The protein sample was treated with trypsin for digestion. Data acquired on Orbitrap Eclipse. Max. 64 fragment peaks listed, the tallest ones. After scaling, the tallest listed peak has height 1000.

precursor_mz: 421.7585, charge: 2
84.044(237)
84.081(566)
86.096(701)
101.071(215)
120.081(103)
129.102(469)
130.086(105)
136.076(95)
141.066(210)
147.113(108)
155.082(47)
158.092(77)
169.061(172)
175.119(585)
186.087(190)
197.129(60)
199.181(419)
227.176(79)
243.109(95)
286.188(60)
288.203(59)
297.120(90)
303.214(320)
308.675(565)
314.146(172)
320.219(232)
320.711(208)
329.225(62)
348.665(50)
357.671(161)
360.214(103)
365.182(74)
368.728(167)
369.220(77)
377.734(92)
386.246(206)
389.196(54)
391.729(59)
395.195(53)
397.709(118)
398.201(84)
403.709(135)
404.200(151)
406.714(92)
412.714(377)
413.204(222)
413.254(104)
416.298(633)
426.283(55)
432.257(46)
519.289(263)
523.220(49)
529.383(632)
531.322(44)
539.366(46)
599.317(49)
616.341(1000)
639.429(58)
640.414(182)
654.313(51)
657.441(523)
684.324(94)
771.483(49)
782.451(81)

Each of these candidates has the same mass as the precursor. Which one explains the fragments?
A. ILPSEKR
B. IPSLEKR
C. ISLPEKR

ILPSEKR, option A. Matched b and y ion counts: 7 for A, 3 for B and 3 for C.

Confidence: very high
Peak labels:
imm(E-H2O) 84.044
imm(K-NH3) 84.081
imm(L/I) 86.096
y1-NH3 158.092
y1 175.119
a2 199.181
b2 227.176
y2-NH3 286.188
y2 303.214
y5^2 308.675
y3 432.257
y4 519.289
y5-NH3 599.317
y5 616.341
Another precursor seems to contribute: ANQILKR [z=2] - b2 186.087, b3 314.146, y3 416.298, y4 529.383, y5 657.441, y6 771.483